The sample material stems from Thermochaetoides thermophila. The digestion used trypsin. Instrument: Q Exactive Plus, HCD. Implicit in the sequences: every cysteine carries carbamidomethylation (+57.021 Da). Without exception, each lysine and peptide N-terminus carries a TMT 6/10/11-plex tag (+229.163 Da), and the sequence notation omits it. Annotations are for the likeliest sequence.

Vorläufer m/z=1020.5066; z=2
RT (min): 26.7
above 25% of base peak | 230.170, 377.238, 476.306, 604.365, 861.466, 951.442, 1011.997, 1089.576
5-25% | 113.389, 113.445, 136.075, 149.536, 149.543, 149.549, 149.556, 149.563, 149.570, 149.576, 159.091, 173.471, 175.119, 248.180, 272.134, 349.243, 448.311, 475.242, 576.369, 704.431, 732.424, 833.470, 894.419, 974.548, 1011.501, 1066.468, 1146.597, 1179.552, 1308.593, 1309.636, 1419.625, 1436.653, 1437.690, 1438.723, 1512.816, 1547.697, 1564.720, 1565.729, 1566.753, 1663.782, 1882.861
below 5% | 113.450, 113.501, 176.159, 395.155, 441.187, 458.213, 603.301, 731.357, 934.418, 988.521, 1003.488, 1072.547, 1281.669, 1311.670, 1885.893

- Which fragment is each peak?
  y1 +R 175.12, y3 +WN 475.24, y4 +Q 603.30, y5 +Q 731.36, y6 +Y 894.42, y7 +G 951.44, y8 +D 1066.47, y9 +L 1179.55, y10 +E 1308.59, y11 +Q 1436.65, y12 +Q 1564.72, y13 +V 1663.78, b1 +F 377.24, b2 +V 476.31, b3 +Q 604.37, b4 +Q 732.42, b5 +E 861.47, b6 +L 974.55, b7 +D 1089.58, b8 +G 1146.60, y2-NH3 272.13, y3-NH3 458.21, y7-NH3 934.42, y11-NH3 1419.63, y12-NH3 1547.70, b7-NH3 1072.55, a1 349.24, a2 448.31, a3 576.37, a4 704.43, a5 833.47, prec-H2O^2 1011.50, prec-NH3^2 1012.00, Imm-Y 136.08, Imm-W 159.09, cleaved tag 230.17, y12+i 1565.73

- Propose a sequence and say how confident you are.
  FVQQELDGYQQWNR (0.99)

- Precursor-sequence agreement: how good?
  The m/z calculates to 1020.5105, so the error is -3.8 ppm.